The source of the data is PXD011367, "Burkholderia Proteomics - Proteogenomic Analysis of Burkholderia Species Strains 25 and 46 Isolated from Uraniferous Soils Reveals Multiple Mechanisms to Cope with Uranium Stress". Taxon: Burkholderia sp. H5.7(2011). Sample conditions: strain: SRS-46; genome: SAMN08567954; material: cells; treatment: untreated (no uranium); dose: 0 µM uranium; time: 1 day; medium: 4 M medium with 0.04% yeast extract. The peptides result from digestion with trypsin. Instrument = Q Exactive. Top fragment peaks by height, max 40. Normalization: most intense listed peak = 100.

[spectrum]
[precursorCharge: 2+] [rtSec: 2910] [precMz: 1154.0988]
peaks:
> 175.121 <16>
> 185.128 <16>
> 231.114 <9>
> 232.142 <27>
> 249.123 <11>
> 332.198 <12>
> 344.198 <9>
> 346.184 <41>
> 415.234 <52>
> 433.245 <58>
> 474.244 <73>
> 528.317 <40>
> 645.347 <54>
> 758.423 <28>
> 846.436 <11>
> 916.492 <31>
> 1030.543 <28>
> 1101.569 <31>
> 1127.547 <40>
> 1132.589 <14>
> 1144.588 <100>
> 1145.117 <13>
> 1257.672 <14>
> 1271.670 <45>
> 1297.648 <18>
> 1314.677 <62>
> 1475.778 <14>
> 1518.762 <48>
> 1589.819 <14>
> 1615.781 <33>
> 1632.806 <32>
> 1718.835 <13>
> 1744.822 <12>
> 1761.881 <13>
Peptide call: AIFTLENGFGINNGTLK(carb)QNGR, 90%
Modifications: carbamylation on K17
Molecular formula: C100H159N31O32
Monoisotopic mass: 2306.1767 Da
Mass error: +2.7 ppm
Explained intensity: 85%
Bonds covered: 18 of 20
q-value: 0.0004
Order taken from the database: A1-I2, G14-T15
Peak labels: y1 = 175.121, y2 = 232.142, y3 = 346.184, y4 = 474.244, y5 = 645.347, y6 = 758.423, y8 = 916.492, y9 = 1030.543, y10 = 1144.588, y11 = 1257.672, y12 = 1314.677, y14 = 1518.762, y15 = 1632.806, y16 = 1761.881, b2 = 185.128, b3 = 332.198, b4 = 433.245, b8 = 846.436, y10-NH3 = 1127.547, y12-NH3 = 1297.648, y15-NH3 = 1615.781, y16-NH3 = 1744.822, b4-H2O = 415.234, b5-H2O = 528.317, FT-H2O internal = 231.114, FT internal = 249.123